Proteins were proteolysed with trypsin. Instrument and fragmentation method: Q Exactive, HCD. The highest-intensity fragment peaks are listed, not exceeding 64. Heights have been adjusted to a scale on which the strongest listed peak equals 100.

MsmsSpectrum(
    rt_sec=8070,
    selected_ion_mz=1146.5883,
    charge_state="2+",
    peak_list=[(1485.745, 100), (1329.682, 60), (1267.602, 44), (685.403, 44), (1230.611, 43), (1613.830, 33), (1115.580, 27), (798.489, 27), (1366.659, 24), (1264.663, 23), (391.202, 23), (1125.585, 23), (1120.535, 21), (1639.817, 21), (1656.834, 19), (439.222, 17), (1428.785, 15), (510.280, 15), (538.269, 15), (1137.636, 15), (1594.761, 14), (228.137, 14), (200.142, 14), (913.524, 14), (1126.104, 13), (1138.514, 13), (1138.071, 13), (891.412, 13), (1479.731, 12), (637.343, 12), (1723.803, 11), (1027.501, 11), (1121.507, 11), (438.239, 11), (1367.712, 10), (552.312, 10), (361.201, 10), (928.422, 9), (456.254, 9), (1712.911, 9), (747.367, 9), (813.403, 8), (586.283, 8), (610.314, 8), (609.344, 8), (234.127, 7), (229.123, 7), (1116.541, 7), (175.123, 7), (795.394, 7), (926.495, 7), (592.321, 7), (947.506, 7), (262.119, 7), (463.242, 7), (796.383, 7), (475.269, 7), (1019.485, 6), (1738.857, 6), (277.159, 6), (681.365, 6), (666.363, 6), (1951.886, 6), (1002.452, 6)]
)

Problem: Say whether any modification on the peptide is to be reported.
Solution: None.

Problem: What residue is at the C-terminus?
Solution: K, that is, lysine.

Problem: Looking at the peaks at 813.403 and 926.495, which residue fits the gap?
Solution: The peaks are 113.092 apart, matching leucine or isoleucine (L/I) with residue mass 113.084.

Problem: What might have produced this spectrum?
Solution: QVLDLEDLVFTQGSHFMANK, 0.99

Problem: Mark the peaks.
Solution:
- 200.142: a2
- 228.137: b2
- 438.239: b4-18
- 439.222: b4-17
- 456.254: b4
- 463.242: y4
- 552.312: b5-17
- 610.314: y5
- 747.367: y6
- 795.394: b7-18
- 796.383: b7-17
- 813.403: b7
- 891.412: y8
- 926.495: b8
- 1002.452: y9-17
- 1019.485: y9
- 1120.535: y10
- 1138.071: precursor-17(2+)
- 1267.602: y11
- 1366.659: y12
- 1479.731: y13
- 1594.761: y14
- 1723.803: y15
- 1951.886: y17

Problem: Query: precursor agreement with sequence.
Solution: The computed m/z is 1146.5701; the error is therefore +15.9 ppm.

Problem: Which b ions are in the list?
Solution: b2, b4, b7 and b8.

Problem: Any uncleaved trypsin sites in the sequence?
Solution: No missed cleavages.

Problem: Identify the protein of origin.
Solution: U5 small nuclear ribonucleoprotein 200 kDa helicase (SNRNP200, O75643), residues 407 to 426.